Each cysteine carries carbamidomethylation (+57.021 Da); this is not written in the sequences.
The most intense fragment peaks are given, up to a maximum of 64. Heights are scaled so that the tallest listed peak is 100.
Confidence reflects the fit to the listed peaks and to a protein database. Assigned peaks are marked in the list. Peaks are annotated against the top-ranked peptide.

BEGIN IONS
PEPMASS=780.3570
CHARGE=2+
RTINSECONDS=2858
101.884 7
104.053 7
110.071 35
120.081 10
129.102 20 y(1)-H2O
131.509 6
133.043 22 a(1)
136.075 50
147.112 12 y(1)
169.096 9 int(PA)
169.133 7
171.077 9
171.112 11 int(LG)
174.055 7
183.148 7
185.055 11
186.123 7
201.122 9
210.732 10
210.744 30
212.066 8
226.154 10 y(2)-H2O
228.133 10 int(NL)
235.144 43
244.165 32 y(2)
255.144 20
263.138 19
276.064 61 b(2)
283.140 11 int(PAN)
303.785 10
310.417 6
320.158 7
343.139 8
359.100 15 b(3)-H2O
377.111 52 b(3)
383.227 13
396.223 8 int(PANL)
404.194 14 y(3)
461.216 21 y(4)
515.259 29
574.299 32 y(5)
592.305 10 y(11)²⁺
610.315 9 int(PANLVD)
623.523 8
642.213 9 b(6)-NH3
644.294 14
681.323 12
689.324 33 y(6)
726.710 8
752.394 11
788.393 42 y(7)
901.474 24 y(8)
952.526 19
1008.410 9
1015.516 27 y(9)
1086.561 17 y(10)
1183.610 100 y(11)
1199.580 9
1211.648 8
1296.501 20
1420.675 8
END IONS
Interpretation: CDTPANLVDLGCPK - strong, 90%
Share of listed intensity explained: 55%; Source protein: Integrin beta (LOC116295643, A0A6P8I3A9); Measured neutral mass: 1558.699 Da

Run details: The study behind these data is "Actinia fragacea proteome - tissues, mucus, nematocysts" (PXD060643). The sample analysed here came from Actinia fragacea. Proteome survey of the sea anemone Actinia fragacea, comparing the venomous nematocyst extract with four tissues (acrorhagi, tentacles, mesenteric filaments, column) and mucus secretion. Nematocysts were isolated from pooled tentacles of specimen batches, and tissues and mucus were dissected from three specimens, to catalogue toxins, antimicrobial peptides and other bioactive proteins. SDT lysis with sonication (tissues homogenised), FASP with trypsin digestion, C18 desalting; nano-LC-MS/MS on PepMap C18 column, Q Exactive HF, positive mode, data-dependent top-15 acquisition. Protease for the digest: trypsin. Instrument = Q Exactive HF; fragmentation = HCD.